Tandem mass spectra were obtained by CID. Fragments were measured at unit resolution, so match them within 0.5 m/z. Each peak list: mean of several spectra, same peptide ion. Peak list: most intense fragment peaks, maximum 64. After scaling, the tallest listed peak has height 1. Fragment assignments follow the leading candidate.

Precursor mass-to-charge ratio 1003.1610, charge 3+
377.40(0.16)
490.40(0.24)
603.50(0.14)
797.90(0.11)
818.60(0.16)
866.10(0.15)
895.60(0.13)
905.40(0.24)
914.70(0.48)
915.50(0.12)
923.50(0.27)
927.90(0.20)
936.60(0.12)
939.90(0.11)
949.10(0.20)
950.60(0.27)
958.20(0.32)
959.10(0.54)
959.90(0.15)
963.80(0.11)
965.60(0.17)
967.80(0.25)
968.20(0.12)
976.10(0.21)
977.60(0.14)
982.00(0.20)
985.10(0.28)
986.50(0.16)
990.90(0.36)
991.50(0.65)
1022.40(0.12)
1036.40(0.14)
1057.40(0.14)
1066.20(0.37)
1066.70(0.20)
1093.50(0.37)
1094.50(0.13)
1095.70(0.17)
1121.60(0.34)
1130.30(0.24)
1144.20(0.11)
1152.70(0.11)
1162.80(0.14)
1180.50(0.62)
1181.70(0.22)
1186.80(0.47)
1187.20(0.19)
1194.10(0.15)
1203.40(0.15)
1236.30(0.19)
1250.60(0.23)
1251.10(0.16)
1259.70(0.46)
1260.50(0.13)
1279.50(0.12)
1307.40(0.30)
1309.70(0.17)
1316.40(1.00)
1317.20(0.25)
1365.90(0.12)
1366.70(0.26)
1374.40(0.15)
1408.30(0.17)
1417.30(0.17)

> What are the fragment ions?
1316.40 (b24(2+)), 1180.50 (y11), 959.10 (y18(2+)), 914.70 (b16(2+)), 1186.80 (y22(2+)), 1259.70 (b23(2+)), 1093.50 (y10), 1066.20 (y20(2+)), 958.20 (b17(2+)), 1307.40 (b24-H2O(2+)), 923.50 (y17(2+)), 1366.70 (b25(2+)), 1130.30 (y21(2+)), 490.40 (y4), 1181.70 (y11 iso1), 949.10 (b17-H2O(2+)), 1236.30 (y23(2+)), 965.60 (y8), 1095.70 (b20(2+)), 1408.30 (b26-H2O(2+)), 1417.30 (b26(2+)), 1309.70 (y24(2+)), 377.40 (y3), 818.60 (y7), 986.50 (b18(2+)), 1203.40 (b22(2+)), 866.10 (y16(2+)), 1374.40 (y25(2+)), 1194.10 (b22-H2O(2+)), 1036.40 (y9), 977.60 (b18-H2O(2+)), 603.50 (y5), 1094.50 (y10 iso1), 1022.40 (b19(2+)), 1279.50 (y12), 1152.70 (b21(2+))

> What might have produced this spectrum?
FLEM(ox)VLQLTADHGPC(cam)VSGAM(ox)NTIITTR
Confidence in the match: 99%
Could also be: nothing close

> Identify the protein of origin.
Probable ATP-citrate synthase subunit 1 (SPBC1703.07, Q9P7W3), residues 409 to 435.

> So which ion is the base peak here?
m/z 1316.40 = b24(2+); the first 24 residues (FLEMVLQLTADHGPCVSGAMNTII), charge 2+.